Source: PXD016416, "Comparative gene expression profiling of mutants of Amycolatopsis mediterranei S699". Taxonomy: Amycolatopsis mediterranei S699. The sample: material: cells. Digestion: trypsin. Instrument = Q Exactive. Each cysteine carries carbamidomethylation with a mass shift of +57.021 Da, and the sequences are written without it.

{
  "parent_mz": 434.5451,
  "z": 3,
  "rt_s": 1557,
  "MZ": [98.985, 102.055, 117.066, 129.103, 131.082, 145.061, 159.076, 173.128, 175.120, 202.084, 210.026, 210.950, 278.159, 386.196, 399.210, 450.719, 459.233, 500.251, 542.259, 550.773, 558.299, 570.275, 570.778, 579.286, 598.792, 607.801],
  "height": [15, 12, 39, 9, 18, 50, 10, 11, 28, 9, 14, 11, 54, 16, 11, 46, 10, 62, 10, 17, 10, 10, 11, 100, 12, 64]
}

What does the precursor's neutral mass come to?
In daltons, 1300.613, from (m/z − 1.00728) × 3.

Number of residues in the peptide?
12 residues.

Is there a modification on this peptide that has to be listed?
The answer is no.

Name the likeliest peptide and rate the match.
SGGTVETDSHRR (prob. 99%)

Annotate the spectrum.
imm(E) 102.055, a2 117.066, internal-GT-CO 131.082, b2 145.061, internal-GT 159.076, y1 175.120, b3 202.084, y4^2+ 278.159, y6^2+ 386.196, y7^2+ 450.719, y8^2+ 500.251, y9-NH3^2+ 542.259, y9^2+ 550.773, y10-H2O^2+ 570.275, y10-NH3^2+ 570.778, y10^2+ 579.286, y11-H2O^2+ 598.792, y11^2+ 607.801

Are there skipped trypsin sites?
1 missed: after R11.